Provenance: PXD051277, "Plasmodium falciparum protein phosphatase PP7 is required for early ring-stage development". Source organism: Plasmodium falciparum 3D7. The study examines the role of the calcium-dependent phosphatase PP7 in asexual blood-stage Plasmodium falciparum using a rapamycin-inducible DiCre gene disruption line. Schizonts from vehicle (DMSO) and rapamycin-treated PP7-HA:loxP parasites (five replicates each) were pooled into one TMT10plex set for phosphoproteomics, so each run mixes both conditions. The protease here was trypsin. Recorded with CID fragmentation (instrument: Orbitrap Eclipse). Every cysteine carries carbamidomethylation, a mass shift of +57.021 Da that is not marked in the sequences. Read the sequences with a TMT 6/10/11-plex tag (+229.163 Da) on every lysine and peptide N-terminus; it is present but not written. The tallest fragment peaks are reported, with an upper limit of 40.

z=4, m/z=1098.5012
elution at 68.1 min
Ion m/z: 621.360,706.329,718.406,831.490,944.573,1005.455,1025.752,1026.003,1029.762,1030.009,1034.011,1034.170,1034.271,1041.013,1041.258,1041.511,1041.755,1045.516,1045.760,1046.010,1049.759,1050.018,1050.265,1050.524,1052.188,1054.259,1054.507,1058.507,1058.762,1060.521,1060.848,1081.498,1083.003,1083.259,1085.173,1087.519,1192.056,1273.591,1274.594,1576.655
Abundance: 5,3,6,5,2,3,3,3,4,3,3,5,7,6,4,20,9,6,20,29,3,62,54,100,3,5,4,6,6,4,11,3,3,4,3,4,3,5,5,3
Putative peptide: LNENTGNDADHIQNEDNKM[Oxidation]S[Phospho]S[Phospho]QNNEIINNNK (60%); or anything else (40%)
Neutral mass: 4389.976 Da
What each peak is: y4 718.406, y5 831.490, y6 944.573, b16^2+ 1005.455, b8 1087.519, b10 1273.591, b10 isotope 1274.594